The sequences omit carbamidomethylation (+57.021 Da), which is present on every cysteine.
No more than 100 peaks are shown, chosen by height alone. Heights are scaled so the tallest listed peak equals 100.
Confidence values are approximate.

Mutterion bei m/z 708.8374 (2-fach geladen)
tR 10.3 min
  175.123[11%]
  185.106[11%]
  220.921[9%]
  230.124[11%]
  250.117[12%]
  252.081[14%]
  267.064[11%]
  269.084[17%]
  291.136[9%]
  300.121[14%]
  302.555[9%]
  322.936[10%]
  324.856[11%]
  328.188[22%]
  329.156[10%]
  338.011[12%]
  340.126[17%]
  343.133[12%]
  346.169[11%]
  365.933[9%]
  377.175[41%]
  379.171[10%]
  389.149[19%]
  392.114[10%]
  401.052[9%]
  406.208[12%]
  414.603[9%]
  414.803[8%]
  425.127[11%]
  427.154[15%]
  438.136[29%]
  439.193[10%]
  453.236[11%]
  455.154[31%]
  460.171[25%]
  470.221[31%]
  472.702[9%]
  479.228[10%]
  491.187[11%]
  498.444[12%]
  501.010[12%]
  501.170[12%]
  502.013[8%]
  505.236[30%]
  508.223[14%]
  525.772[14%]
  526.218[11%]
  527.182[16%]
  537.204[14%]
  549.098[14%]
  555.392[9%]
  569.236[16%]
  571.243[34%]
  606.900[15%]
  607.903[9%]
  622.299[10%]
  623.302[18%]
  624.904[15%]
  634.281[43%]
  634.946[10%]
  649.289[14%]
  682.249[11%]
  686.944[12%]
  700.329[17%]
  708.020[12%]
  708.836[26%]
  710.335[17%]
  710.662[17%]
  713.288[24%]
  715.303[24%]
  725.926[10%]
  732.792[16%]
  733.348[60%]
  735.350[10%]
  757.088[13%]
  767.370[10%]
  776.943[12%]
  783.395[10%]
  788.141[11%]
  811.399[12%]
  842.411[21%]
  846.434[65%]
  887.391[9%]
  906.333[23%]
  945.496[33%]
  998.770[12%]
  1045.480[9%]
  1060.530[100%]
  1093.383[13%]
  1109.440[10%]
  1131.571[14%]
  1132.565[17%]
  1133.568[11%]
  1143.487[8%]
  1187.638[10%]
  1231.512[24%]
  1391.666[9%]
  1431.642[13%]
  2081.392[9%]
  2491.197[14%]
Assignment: GNNADVLVEQSDR, high, 99%
PTMs: none | Chemical formula: C56H93N19O24 | Calculated mass: 1415.6641 Da | Bond coverage: 9 of 12 | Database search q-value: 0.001 | Measured neutral mass: 1415.660 Da | Residues whose order the peaks leave open: G1-N2, S11-R13
Marked peaks:
- y3, 377.175
- y4, 505.236
- y5, 634.281
- y6, 733.348
- y7, 846.434
- y8, 945.496
- y9, 1060.530
- y10, 1131.571
- y11^2, 623.302
- b6, 571.243
- b8, 783.395
- b3-17, 269.084
- b4-17, 340.126
- b5-17, 455.154
- precursor-17^2, 700.329
- precursor^2, 708.836
- internal DVL, 328.188
- y10+i, 1132.565
- y10+2i, 1133.568

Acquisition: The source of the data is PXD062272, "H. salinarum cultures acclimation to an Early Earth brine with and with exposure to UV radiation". The sample material stems from Halobacterium salinarum NRC-1. The sample: strain: NRC-1; material: cell envelope extract; extract: cell envelope proteins, tryptic digest. The proteins had been digested by trypsin. The measurements were made on maXis.